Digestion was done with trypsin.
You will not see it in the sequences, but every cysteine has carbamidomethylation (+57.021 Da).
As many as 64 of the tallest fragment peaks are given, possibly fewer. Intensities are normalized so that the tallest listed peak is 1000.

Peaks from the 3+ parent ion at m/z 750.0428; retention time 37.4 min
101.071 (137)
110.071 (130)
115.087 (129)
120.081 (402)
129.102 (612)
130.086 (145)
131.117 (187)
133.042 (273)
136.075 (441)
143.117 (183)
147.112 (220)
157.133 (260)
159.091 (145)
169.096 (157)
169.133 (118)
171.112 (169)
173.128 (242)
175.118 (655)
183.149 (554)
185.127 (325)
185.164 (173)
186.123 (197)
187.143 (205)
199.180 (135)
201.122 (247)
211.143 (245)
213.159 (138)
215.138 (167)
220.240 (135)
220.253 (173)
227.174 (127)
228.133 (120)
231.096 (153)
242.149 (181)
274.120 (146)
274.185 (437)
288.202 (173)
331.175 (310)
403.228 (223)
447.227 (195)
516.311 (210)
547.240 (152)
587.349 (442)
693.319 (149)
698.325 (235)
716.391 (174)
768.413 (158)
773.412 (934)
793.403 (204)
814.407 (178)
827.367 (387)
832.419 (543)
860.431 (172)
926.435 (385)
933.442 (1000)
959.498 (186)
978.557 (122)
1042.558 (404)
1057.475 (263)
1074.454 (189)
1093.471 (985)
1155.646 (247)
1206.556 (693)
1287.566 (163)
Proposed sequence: KVLDAGM[Oxidation]TPILCCGEALEVR, probability 99%
Calculated monoisotopic mass: 2247.1061 Da | Mass error: +0.2 ppm | Precursor neutral mass: 2247.107 Da | Residues whose order the peaks leave open: K1-T8, P9-I10
Ion assignments:
133.04	imm. C(cam)
157.13	internal-AL-CO
175.12	y1
185.13	internal-AL
185.16	internal-VL-CO
199.18	internal-IL-CO
211.14	b2-NH3
213.16	internal-VL
227.17	internal-IL
274.12	internal-LC
274.19	y2
403.23	y3
516.31	y4
547.24	y9^2
587.35	y5
716.39	y6
773.41	y7
814.41	b8-H2O
832.42	b8
933.44	y8
978.56	b10-CH4SO
1042.56	b10
1093.47	y9
1155.65	b11
1206.56	y10